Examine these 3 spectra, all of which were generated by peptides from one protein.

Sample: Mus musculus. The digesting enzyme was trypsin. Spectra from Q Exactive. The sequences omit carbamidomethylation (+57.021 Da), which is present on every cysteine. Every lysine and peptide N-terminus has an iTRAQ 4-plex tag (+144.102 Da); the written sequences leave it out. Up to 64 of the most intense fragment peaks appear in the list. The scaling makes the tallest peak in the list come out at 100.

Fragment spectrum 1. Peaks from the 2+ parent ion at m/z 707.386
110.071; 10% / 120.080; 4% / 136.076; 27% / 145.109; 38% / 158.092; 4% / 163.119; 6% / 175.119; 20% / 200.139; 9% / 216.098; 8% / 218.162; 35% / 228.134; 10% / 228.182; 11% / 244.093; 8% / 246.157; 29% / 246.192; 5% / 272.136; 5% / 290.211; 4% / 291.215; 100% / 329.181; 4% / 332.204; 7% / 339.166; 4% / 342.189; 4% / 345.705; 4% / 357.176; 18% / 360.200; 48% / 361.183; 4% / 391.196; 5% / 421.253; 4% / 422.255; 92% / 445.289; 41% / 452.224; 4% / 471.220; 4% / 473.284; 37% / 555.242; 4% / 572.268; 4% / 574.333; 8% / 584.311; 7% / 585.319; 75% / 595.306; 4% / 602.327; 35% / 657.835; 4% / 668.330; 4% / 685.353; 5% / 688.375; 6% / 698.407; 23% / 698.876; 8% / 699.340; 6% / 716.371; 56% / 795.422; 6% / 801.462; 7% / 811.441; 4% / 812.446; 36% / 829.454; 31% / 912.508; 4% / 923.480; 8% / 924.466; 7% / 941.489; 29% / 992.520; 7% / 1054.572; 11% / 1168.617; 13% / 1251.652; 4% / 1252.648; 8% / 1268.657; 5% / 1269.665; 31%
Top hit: TNLENLYMK (prob. 0.99)
Explained peaks:
110.071; 10% ? / 120.080; 4% ? / 136.076; 27% imm. Y / 145.109; 38% tag ion / 158.092; 4% ? / 163.119; 6% ? / 175.119; 20% ? / 200.139; 9% internal NL-CO / 216.098; 8% internal EN-CO / 218.162; 35% a1 / 228.134; 10% internal NL / 228.182; 11% ? / 244.093; 8% internal EN / 246.157; 29% b1 / 246.192; 5% ? / 272.136; 5% ? / 290.211; 4% ? / 291.215; 100% y1 / 329.181; 4% ? / 332.204; 7% a2 / 339.166; 4% internal NLE-H2O / 342.189; 4% b2-H2O / 345.705; 4% ? / 357.176; 18% internal NLE / 360.200; 48% b2 / 361.183; 4% ? / 391.196; 5% internal NLY / 421.253; 4% ? / 422.255; 92% y2 / 445.289; 41% a3 / 452.224; 4% ? / 471.220; 4% internal NLEN / 473.284; 37% b3 / 555.242; 4% ? / 572.268; 4% ? / 574.333; 8% a4 / 584.311; 7% b4-H2O / 585.319; 75% y3 / 595.306; 4% ? / 602.327; 35% b4 / 657.835; 4% ? / 668.330; 4% ? / 685.353; 5% ? / 688.375; 6% a5 / 698.407; 23% y4 / 698.876; 8% p-NH3^2 / 699.340; 6% b5-NH3 / 716.371; 56% b5 / 795.422; 6% y5-NH3 / 801.462; 7% a6 / 811.441; 4% b6-H2O / 812.446; 36% y5 / 829.454; 31% b6 / 912.508; 4% ? / 923.480; 8% y6-H2O / 924.466; 7% y6-NH3 / 941.489; 29% y6 / 992.520; 7% b7 / 1054.572; 11% y7 / 1168.617; 13% y8 / 1251.652; 4% ? / 1252.648; 8% ? / 1268.657; 5% ? / 1269.665; 31% ?

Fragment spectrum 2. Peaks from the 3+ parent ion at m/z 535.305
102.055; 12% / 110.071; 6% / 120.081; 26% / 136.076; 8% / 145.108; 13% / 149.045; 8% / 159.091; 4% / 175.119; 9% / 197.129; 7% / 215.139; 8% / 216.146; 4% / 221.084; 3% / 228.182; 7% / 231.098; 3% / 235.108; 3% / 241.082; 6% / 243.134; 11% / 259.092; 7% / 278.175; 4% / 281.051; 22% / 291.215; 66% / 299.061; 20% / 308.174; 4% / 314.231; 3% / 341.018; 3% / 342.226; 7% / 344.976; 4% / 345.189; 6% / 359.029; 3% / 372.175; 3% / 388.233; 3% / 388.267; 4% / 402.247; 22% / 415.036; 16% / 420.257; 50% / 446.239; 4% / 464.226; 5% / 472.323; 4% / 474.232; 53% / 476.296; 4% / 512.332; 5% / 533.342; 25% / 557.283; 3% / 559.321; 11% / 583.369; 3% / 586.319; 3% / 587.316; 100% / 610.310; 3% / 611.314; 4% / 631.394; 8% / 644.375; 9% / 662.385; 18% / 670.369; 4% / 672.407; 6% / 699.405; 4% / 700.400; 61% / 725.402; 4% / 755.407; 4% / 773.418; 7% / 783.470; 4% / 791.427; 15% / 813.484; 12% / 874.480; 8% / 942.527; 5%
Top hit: AEELLLEEIEK (prob. 0.99)
Explained peaks:
102.055; 12% imm. E / 110.071; 6% ? / 120.081; 26% ? / 136.076; 8% ? / 145.108; 13% tag ion / 149.045; 8% ? / 159.091; 4% ? / 175.119; 9% ? / 197.129; 7% ? / 215.139; 8% internal EL-CO / 216.146; 4% b1 / 221.084; 3% ? / 228.182; 7% ? / 231.098; 3% internal EE-CO / 235.108; 3% ? / 241.082; 6% internal EE-H2O / 243.134; 11% internal EL / 259.092; 7% internal EE / 278.175; 4% ? / 281.051; 22% ? / 291.215; 66% y1 / 299.061; 20% ? / 308.174; 4% ? / 314.231; 3% ? / 341.018; 3% ? / 342.226; 7% ? / 344.976; 4% ? / 345.189; 6% b2 / 359.029; 3% ? / 372.175; 3% internal EEL / 388.233; 3% ? / 388.267; 4% ? / 402.247; 22% y2-H2O / 415.036; 16% ? / 420.257; 50% y2 / 446.239; 4% a3 / 464.226; 5% ? / 472.323; 4% ? / 474.232; 53% b3 / 476.296; 4% ? / 512.332; 5% ? / 533.342; 25% y3 / 557.283; 3% ? / 559.321; 11% a4 / 583.369; 3% ? / 586.319; 3% ? / 587.316; 100% b4 / 610.310; 3% ? / 611.314; 4% ? / 631.394; 8% ? / 644.375; 9% y4-H2O / 662.385; 18% y4 / 670.369; 4% ? / 672.407; 6% a5 / 699.405; 4% ? / 700.400; 61% b5 / 725.402; 4% ? / 755.407; 4% ? / 773.418; 7% y5-H2O / 783.470; 4% ? / 791.427; 15% y5 / 813.484; 12% b6 / 874.480; 8% ? / 942.527; 5% b7

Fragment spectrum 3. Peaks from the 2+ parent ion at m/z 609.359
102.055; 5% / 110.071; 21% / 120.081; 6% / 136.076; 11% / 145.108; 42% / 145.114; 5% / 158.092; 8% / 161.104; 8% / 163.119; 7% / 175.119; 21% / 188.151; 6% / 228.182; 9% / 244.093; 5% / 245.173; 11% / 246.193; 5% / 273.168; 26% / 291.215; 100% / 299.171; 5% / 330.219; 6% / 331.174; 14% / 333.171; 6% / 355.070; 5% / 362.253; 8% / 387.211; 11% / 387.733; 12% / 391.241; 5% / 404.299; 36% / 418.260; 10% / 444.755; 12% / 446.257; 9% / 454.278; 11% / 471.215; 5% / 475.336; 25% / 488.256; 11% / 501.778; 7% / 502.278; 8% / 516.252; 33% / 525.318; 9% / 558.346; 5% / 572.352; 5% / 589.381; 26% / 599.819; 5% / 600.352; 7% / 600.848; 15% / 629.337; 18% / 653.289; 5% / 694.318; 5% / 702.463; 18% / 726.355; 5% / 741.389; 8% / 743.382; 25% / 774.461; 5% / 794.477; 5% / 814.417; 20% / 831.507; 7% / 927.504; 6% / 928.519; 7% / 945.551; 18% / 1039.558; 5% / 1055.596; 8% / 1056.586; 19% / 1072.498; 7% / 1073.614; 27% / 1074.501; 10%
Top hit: QNELNALK (prob. 0.99)
Explained peaks:
102.055; 5% imm. E / 110.071; 21% ? / 120.081; 6% ? / 136.076; 11% ? / 145.108; 42% tag ion / 145.114; 5% ? / 158.092; 8% ? / 161.104; 8% ? / 163.119; 7% ? / 175.119; 21% ? / 188.151; 6% ? / 228.182; 9% ? / 244.093; 5% internal NE / 245.173; 11% a1 / 246.193; 5% ? / 273.168; 26% b1 / 291.215; 100% y1 / 299.171; 5% internal LNA / 330.219; 6% ? / 331.174; 14% ? / 333.171; 6% ? / 355.070; 5% ? / 362.253; 8% ? / 387.211; 11% b2 / 387.733; 12% ? / 391.241; 5% ? / 404.299; 36% y2 / 418.260; 10% ? / 444.755; 12% ? / 446.257; 9% ? / 454.278; 11% ? / 471.215; 5% ? / 475.336; 25% y3 / 488.256; 11% a3 / 501.778; 7% ? / 502.278; 8% ? / 516.252; 33% b3 / 525.318; 9% ? / 558.346; 5% ? / 572.352; 5% y4-NH3 / 589.381; 26% y4 / 599.819; 5% ? / 600.352; 7% p-H2O^2 / 600.848; 15% p-NH3^2 / 629.337; 18% b4 / 653.289; 5% ? / 694.318; 5% ? / 702.463; 18% y5 / 726.355; 5% b5-NH3 / 741.389; 8% ? / 743.382; 25% b5 / 774.461; 5% ? / 794.477; 5% ? / 814.417; 20% b6 / 831.507; 7% y6 / 927.504; 6% b7 / 928.519; 7% y7-NH3 / 945.551; 18% y7 / 1039.558; 5% ? / 1055.596; 8% ? / 1056.586; 19% ? / 1072.498; 7% ? / 1073.614; 27% ? / 1074.501; 10% ?

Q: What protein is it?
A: Dynein regulatory complex protein 9 (Iqcg, Q80W32).

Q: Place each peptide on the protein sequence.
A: TNLENLYMK (241-249), AEELLLEEIEK (266-276), QNELNALK (321-328).

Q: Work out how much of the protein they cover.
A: They cover 7% of the protein, 28 of its 419 residues.